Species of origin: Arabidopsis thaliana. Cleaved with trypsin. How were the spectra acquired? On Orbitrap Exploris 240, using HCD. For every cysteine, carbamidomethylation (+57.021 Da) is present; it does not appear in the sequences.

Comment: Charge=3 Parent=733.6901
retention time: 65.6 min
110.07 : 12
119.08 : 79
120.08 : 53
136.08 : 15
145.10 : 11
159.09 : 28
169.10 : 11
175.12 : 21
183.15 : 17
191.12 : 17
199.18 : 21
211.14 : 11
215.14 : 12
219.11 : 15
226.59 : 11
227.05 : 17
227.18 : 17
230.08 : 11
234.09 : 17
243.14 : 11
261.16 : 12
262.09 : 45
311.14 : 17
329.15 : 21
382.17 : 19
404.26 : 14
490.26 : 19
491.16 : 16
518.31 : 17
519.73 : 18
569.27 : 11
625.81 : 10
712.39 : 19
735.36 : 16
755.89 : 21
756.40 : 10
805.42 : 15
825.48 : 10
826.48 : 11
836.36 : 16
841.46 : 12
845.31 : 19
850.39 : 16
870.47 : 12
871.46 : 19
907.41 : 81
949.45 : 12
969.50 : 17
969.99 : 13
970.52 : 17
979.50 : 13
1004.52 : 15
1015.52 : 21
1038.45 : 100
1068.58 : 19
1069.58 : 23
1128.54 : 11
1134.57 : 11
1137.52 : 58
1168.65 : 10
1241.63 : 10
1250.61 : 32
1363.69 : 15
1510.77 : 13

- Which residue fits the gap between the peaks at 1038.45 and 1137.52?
  The spacing of 99.07 matches valine (V), whose residue mass is 99.07.

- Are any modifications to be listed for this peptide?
  No, nothing to report.

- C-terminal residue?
  Arginine (R).

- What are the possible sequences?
  TCNDVVFLLVMGDESDKTR
Confidence in the match: 99%
Close rivals: n/a

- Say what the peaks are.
  120.08 → imm F
175.12 → y1
199.18 → internal-LL-CO
227.18 → internal-LL
230.08 → internal-ND
234.09 → a2
261.16 → internal-FL
262.09 → b2
329.15 → internal-NDV
404.26 → y3
491.16 → b4
519.73 → y9(2+)
569.27 → y10(2+)
625.81 → y11(2+)
735.36 → y6
755.89 → y13(2+)
805.42 → y14(2+)
836.36 → b7
850.39 → y7
907.41 → y8
949.45 → b8
1038.45 → y9
1137.52 → y10
1250.61 → y11
1363.69 → y12
1510.77 → y13

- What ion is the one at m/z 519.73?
  Identity of m/z 519.73: y9(2+) - the last 9 residues (MGDESDKTR), charge 2+.

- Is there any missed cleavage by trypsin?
  It contains 1, located after K17.

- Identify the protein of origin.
  Thioredoxin-like protein CDSP32, chloroplastic (CDSP32, Q9SGS4), residues 121 to 139 (other genes whose proteins hold it: 1).